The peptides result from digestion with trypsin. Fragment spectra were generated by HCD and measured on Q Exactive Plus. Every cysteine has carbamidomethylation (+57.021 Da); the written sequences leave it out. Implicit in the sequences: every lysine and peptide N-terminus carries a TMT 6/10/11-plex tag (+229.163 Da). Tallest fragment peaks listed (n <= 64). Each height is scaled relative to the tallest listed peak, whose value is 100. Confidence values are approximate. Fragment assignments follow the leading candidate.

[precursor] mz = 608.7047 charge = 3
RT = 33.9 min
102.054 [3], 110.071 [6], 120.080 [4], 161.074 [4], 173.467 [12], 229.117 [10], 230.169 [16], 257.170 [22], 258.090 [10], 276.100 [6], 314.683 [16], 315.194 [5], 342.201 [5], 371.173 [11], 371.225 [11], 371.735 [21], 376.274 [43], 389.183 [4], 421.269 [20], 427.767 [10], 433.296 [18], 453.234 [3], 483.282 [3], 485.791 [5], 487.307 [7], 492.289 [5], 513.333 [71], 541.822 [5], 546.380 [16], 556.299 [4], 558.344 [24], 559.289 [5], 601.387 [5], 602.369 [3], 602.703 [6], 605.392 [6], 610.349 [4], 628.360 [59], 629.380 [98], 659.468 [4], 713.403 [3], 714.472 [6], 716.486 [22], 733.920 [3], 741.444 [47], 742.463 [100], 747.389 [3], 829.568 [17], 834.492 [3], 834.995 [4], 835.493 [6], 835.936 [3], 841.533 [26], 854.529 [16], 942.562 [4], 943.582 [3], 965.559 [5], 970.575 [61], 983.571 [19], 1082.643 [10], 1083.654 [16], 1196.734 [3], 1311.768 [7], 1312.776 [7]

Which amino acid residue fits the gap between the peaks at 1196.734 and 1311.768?
Difference 115.034, in line with aspartate (D) (residue mass 115.027).

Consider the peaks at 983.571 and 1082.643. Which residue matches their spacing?
The separation is 99.072, consistent with valine (V) at residue mass 99.068.

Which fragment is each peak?
742.463 -> b6, 629.380 -> b5, 513.333 -> y2, 970.575 -> b8, 628.360 -> y3, 741.444 -> y4, 376.274 -> y1, 841.533 -> b7, 558.344 -> b4, 257.170 -> y2(2+), 983.571 -> y6, 230.169 -> whole tag, 314.683 -> y3(2+), 854.529 -> y5, 1083.654 -> b9, 371.225 -> y4(2+), 427.767 -> y5(2+), 1082.643 -> y7, 229.117 -> int. VE, 1312.776 -> b11+i, 1311.768 -> b11, 487.307 -> b3, 602.703 -> precursor-H2O(3+), 110.071 -> imm H, 714.472 -> a6, 965.559 -> y6-H2O, 342.201 -> int. IVE, 541.822 -> y7(2+), 601.387 -> a5, 492.289 -> y6(2+), 610.349 -> y3-H2O, 102.054 -> imm E, 483.282 -> y6-H2O(2+), 1196.734 -> b10

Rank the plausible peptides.
1. GSLAAIVEIIDHK	99%

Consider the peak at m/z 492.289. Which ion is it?
The ion y6(2+) accounts for m/z 492.289: the last 6 residues (EIIDHK), charge 2+.

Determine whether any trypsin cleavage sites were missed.
No missed cleavages.

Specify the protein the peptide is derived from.
60S ribosomal protein L14-like protein (CTHT_0014490, G0S1R0, Chaetomium thermophilum), residues 25 to 37.